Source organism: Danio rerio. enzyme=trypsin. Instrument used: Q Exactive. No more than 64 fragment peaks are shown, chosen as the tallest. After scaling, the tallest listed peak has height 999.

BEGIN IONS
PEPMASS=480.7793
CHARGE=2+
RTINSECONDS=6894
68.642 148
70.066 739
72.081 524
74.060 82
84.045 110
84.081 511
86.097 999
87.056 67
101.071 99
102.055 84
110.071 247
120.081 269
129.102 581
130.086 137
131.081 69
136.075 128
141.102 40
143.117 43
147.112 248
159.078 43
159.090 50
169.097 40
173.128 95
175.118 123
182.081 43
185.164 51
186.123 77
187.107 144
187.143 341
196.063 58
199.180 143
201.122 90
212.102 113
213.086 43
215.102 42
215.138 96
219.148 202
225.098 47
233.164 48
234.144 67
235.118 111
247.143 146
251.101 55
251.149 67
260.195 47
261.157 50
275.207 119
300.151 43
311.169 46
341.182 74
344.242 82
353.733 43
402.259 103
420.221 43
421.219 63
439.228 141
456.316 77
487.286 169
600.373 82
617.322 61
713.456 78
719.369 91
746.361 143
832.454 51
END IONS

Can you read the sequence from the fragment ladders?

Precursor (2+) at m/z 480.7793: neutral mass 959.544 Da.

Series: y; read from: C-terminus; start: water plus a proton (19.018):
y1 147.112: +128.094 = K
y2 234.144: +87.032 = S
y3 420.221: +186.077 = W
y(n) 719.369: +299.148 = tentatively L/I + W, order unknown
y(n) 832.454: +113.085 = L/I
From the final y ion to the full peptide (MH+): 128.10 = K

Reading, N- to C-terminus: KL<gap 299.148>WSK (unresolved stretches are given as masses). I and L are not distinguished.

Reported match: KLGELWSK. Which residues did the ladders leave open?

- GEL: calculated 299.148, observed 299.148
Its calculated mass is 959.544 Da, and the precursor gives 959.544.

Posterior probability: 99%
Ion assignments: 147.112 = y1; 234.144 = y2; 420.221 = y3; 719.369 = y6; 832.454 = y7; 129.102 = y1-H2O; 130.086 = y1-NH3; 84.045 = imm. E-H2O; 84.081 = imm. K-NH3; 86.097 = imm. L/I; 102.055 = imm. E; 159.090 = imm. W